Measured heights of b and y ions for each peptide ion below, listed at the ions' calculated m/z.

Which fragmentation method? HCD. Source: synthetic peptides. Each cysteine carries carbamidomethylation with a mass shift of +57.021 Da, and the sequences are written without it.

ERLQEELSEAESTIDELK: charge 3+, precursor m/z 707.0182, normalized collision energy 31
147.113 15 y1+
260.197 19 y2+
286.151 3 b2+
389.239 9 y3+
393.193 11 b6++
449.735 18 b7++
493.251 19 b8++
504.266 40 y4+
527.294 13 b4+
557.772 13 b9++
593.291 15 b10++
617.350 31 y5+
656.336 24 b5+
701.328 4 b12++
718.398 33 y6+
785.379 98 b6+
805.430 100 y7+
898.463 77 b7+
917.452 5 y16++
934.473 70 y8+
985.495 33 b8+
1005.510 65 y9+
1114.537 49 b9+
1134.552 15 y10+
1185.575 24 b10+
1221.584 21 y11+

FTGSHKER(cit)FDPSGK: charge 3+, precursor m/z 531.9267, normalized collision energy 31
147.113 4 y1+
204.134 9 y2+
249.123 18 b2+
291.166 6 y3+
325.661 1 y6++
388.219 100 y4+
503.246 7 y5+
530.236 4 b5+
532.772 2 y9++
601.302 4 y10++
603.781 9 b10++
644.818 2 y11++
650.314 17 y6+
658.331 2 b6+
673.328 25 y12++
723.852 15 y13++
787.373 1 b7+
807.400 1 y7+
936.442 2 y8+
1064.537 1 y9+

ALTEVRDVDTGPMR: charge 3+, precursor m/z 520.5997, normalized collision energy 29
185.128 8 b2+
286.176 1 b3+
403.212 3 y3+
460.234 4 y4+
523.756 2 y9++
561.281 11 y5+
573.290 17 y10++
637.812 13 y11++
676.308 4 y6+
688.335 100 y12++
693.340 6 b13++
744.877 5 y13++

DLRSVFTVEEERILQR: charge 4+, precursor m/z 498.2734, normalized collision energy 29
175.119 3 y1+
229.118 5 b2+
272.168 17 y6+++
303.178 1 y2+
343.227 3 y5++
359.698 1 b6++
385.219 1 b3+
391.219 2 y9+++
407.748 14 y6++
410.222 5 b7++
416.262 2 y3+
459.756 1 b8++
472.270 28 y7++
536.791 100 y8++
571.320 39 b5+
586.325 63 y9++
587.992 10 y14+++
636.849 86 y10++
710.383 23 y11++
718.388 21 b6+
803.433 2 y13++
819.436 13 b7+

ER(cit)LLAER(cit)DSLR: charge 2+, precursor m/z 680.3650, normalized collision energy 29
175.119 5 y1+
287.135 28 b2+
288.203 3 y2+
375.235 13 y3+
400.219 29 b3+
424.217 4 y7++
480.759 5 y8++
490.262 20 y4+
513.303 4 b4+
537.301 5 y9++
584.340 2 b5+
647.347 22 y5+
776.390 44 y6+
847.427 100 y7+
960.511 64 y8+
1073.595 53 y9+

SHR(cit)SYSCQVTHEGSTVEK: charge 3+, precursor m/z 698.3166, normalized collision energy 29
147.113 19 y1+
225.098 100 b2+
276.155 17 y2+
382.183 18 b3+
443.717 8 y8++
469.215 3 b4+
494.241 11 y9++
504.204 3 b8++
543.775 3 y10++
620.325 15 y6+
687.820 3 y12++
731.336 18 y13++
737.312 3 b12++
749.368 14 y7+
812.867 18 y14++
856.383 87 y15++
859.863 4 b15++
886.427 17 y8+
934.926 38 y16++
973.919 5 b17++
987.474 24 y9+
1007.400 5 b8+
1086.543 13 y10+

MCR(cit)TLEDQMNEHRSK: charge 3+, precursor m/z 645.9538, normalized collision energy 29
234.145 4 y2+
264.156 2 y4++
292.078 43 b2+
390.246 5 y3+
449.164 4 b3+
515.248 16 y8++
527.305 12 y4+
572.762 10 y9++
637.283 27 y10++
656.347 8 y5+
693.825 28 y11++
744.349 100 y12++
770.390 11 y6+
822.892 22 y13++
901.431 4 y7+
902.907 15 y14++
1029.489 4 y8+
1144.516 7 y9+

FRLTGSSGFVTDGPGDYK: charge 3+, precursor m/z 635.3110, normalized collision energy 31
147.113 5 y1+
290.142 3 y5++
304.177 3 b2+
310.176 29 y2+
403.711 4 b8++
425.203 3 y3+
426.690 4 y8++
476.225 2 y9++
477.246 7 b9++
482.225 3 y4+
518.309 2 b4+
526.780 3 b10++
575.330 3 b5+
577.304 8 b11++
579.277 21 y5+
636.299 68 y6+
662.362 5 b6+
749.394 7 b7+
751.326 47 y7+
806.416 75 b8+
852.373 95 y8+
951.442 25 y9+
953.484 100 b9+
1052.552 18 b10+
1098.510 2 y10+
1325.648 2 b13+

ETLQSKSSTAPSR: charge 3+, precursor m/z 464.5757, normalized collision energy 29
175.119 14 y1+
180.106 26 y3++
215.624 4 y4++
231.098 6 b2+
262.151 7 y2+
344.182 2 b3+
359.204 100 y3+
417.227 6 y8++
430.241 29 y4+
460.743 27 y9++
524.773 21 y10++
531.289 23 y5+
581.315 31 y11++
618.321 13 y6+
631.839 10 y12++
705.353 33 y7+
833.448 2 y8+
920.480 10 y9+

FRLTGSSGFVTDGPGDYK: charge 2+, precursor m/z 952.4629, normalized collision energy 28
147.113 15 y1+
304.177 5 b2+
310.176 91 y2+
417.261 3 b3+
425.203 4 y3+
579.277 20 y5+
636.299 100 y6+
751.326 12 y7+
806.416 3 b8+
852.373 17 y8+
951.442 4 y9+
1052.552 26 b10+
1153.600 12 b11+
1268.627 89 b12+
1325.648 18 b13+
1386.617 4 y14+
1594.750 45 b16+

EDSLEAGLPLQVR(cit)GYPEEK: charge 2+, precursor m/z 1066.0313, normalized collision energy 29
147.113 2 y1+
245.077 3 b2+
276.155 11 y2+
332.109 17 b3+
445.193 11 b4+
502.251 86 y4+
574.235 14 b5+
645.273 5 b6+
658.846 4 y11++
665.314 14 y5+
702.294 29 b7+
722.336 71 y6+
815.378 20 b8+
879.421 14 y7+
978.489 12 y8+
1106.548 5 y9+
1316.684 100 y11+
1486.790 17 y13+
1557.827 6 y14+